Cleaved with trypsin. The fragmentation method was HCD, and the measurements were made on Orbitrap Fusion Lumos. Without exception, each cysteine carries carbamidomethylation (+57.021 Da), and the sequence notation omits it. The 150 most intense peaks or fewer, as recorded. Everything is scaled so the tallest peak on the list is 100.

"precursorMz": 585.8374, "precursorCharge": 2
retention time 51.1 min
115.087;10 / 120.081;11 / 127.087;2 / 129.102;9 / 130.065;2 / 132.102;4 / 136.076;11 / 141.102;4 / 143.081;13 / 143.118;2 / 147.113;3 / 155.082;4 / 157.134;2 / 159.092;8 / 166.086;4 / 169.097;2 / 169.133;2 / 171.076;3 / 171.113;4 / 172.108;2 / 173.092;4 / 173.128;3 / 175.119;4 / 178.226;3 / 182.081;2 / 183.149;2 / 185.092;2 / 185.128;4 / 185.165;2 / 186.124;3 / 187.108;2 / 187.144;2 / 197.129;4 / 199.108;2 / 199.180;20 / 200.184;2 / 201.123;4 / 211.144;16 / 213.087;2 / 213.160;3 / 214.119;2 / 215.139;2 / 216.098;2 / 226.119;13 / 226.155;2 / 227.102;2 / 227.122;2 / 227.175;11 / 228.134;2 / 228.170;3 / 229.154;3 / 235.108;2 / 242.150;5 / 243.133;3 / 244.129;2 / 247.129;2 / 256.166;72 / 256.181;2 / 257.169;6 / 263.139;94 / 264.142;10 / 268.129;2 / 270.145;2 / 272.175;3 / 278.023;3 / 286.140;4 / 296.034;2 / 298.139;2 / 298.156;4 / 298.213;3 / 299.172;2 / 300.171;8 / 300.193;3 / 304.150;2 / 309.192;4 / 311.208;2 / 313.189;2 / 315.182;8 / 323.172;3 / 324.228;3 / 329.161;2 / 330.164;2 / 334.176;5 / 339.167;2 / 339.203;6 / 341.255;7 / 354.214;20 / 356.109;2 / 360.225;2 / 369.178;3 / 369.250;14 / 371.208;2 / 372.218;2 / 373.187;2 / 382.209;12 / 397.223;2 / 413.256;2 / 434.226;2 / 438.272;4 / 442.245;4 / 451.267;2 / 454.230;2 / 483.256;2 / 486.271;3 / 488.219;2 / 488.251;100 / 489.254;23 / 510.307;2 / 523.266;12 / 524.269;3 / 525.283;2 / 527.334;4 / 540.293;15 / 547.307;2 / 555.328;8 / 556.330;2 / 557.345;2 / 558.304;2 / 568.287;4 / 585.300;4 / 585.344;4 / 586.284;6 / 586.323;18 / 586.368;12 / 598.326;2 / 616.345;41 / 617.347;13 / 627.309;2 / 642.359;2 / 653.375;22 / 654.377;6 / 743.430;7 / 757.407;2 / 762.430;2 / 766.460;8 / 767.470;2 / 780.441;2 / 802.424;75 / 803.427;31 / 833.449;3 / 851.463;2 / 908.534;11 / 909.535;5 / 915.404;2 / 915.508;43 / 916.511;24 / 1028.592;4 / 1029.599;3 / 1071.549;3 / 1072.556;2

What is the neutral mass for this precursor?
1169.660 Da, the result of (m/z minus 1.00728) times 2.

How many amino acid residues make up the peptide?
11 residues long.

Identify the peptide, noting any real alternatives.
- AAILWKPGAPF (prob. 99%)

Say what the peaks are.
115.087 (a2+); 120.081 (imm(F)); 127.087 (internal PG-CO); 141.102 (internal AP-CO); 143.081 (b2+); 155.082 (internal PG); 157.134 (internal AI-CO); 159.092 (imm(W)); 166.086 (y1+); 169.097 (internal AP); 185.128 (internal AI); 199.180 (internal IL-CO); 200.184 (internal IL-CO isotope); 226.119 (internal PGA); 226.155 (internal KP); 227.122 (internal PGA isotope); 227.175 (internal IL); 228.170 (a3+); 256.166 (b3+); 257.169 (b3+ isotope); 263.139 (y2+); 264.142 (y2+ isotope); 272.175 (internal LW-CO); 298.213 (internal AIL); 300.171 (internal LW); 315.182 (internal WK); 323.172 (internal PGAP); 334.176 (y3+); 341.255 (a4+); 354.214 (internal KPGA); 369.250 (b4+); 373.187 (y4-H2O+); 413.256 (internal ILW); 488.251 (y5+); 489.254 (y5+ isotope); 527.334 (a5+); 555.328 (b5+); 556.330 (b5+ isotope); 616.345 (y6+); 617.347 (y6+ isotope); 802.424 (y7+); 803.427 (y7+ isotope); 908.534 (b9+); 909.535 (b9+ isotope); 915.508 (y8+); 916.511 (y8+ isotope); 1028.592 (y9+); 1029.599 (y9+ isotope)